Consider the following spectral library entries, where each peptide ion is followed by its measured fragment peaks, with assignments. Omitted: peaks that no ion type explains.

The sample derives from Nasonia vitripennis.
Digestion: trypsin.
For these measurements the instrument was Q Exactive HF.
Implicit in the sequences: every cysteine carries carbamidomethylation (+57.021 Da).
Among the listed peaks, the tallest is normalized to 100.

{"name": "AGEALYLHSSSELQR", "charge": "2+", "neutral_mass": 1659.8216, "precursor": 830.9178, "peak_list": [[129.065, 8, "b2"], [136.076, 8, "immonium Y"], [175.119, 12, "y1"], [201.087, 8, "internal EA"], [258.108, 25, "b3"], [303.174, 3, "y2"], [329.144, 33, "b4"], [348.191, 6, "internal ALY"], [414.235, 20, "a5"], [416.256, 10, "y3"], [424.218, 7, "b5-18"], [442.227, 20, "b5"], [472.230, 16, "y8^2+"], [528.772, 8, "y9^2+"], [577.300, 10, "a6"], [605.292, 23, "b6"], [610.304, 9, "y10^2+"], [632.333, 6, "y5"], [666.844, 9, "y11^2+"], [702.368, 14, "y12^2+"], [718.377, 8, "b7"], [719.365, 30, "y6"], [788.385, 3, "y7-18"], [806.397, 73, "y7"], [821.909, 18, "p-18^2+"], [827.441, 6, "a8"], [855.435, 18, "b8"], [925.443, 3, "y8-18"], [926.441, 8, "y8-17"], [942.464, 8, "b9"], [943.456, 100, "y8"], [1056.541, 65, "y9"], [1219.605, 58, "y10"], [1332.682, 12, "y11"]]}
Certainty: confident, 99%

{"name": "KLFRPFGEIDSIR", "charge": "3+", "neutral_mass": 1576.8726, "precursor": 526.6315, "peak_list": [[120.081, 30, "immonium F"], [158.091, 3, "y1-17"], [173.128, 4, "internal SI-28"], [175.119, 19, "y1"], [201.123, 4, "internal SI"], [215.139, 10, "internal EI-28"], [237.122, 25, "y4-17^2+"], [243.133, 4, "internal EI"], [375.234, 22, "y3"], [417.257, 4, "internal LFR"], [490.262, 13, "y4"], [517.271, 4, "y9^2+"], [520.953, 16, "p-17^3+"], [595.317, 4, "y10^2+"], [602.325, 3, "b10^2+"], [603.346, 8, "y5"], [637.335, 3, "b11-17^2+"], [668.852, 78, "y11^2+"], [716.383, 4, "y12-18^2+"], [725.395, 100, "y12^2+"], [732.385, 3, "y6"], [789.408, 6, "y7"], [1033.529, 14, "y9"]]}
Certainty: confident, 99%